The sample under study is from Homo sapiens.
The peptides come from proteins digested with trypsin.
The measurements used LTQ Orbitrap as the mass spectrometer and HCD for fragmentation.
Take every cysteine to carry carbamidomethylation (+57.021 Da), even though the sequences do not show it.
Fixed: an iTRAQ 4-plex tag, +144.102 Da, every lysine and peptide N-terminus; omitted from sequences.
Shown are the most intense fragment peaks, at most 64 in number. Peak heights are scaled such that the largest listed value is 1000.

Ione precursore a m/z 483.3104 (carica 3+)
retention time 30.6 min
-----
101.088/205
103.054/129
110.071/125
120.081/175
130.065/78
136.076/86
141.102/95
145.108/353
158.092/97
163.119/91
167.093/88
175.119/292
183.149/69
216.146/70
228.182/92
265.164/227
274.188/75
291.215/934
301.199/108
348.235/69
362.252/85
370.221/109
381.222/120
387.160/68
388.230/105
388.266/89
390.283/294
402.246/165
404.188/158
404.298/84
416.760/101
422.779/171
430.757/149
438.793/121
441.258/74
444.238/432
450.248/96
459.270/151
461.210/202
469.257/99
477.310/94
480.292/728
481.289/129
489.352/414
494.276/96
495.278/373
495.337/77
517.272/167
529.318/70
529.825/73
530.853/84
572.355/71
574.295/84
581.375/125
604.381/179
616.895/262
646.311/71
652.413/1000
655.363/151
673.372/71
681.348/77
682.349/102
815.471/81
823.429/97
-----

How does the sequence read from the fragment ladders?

Precursor record: m/z 483.3104 | charge 3+ | neutral mass 1446.909 Da.

Start at 19.018 (water plus a proton) and follow the y series from the C-terminus:
y1 291.215: +272.197 = K(+144.10)
y2 390.283: +99.068 = V
y3 489.352: +99.069 = V
y4 604.381: +115.029 = D
Beyond the last y ion, up to the whole peptide (MH+): 843.54 = an open gap

b ladder, read from the N-terminal end, beginning with a proton (1.007):
b1 216.146: +215.139 = A with the terminal +144.10
b3 388.230: +172.084 = perhaps A + T (order unknown)
b4 459.270: +71.040 = A
b5 572.355: +113.085 = L/I

Between the cleavages of b 572.355 and y 604.381, by the precursor mass: 272.19 = K(+144.10)

Reading, N- to C-terminus: A(172.084 Da)ALKDVVK (unresolved stretches are given as masses). Mass does not tell L from I, so L stands for either.

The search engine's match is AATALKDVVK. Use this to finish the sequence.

- AT: calculated 172.085, observed 172.084
Total: 1446.914 Da calculated, 1446.909 Da from the precursor.

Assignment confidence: 99%
Fragment annotation: cleaved tag = 145.108 | b1 = 216.146 | y1-NH3 = 274.188 | y1 = 291.215 | b3-H2O = 370.221 | b3 = 388.230 | y2 = 390.283 | b6²⁺ = 422.779 | y5²⁺ = 438.793 | b4-H2O = 441.258 | b4 = 459.270 | parent-H2O³⁺ = 477.310 | b7²⁺ = 480.292 | y3 = 489.352 | y6²⁺ = 495.337 | b8²⁺ = 529.825 | y7²⁺ = 530.853 | b5 = 572.355 | y8²⁺ = 581.375 | y4 = 604.381 | y9²⁺ = 616.895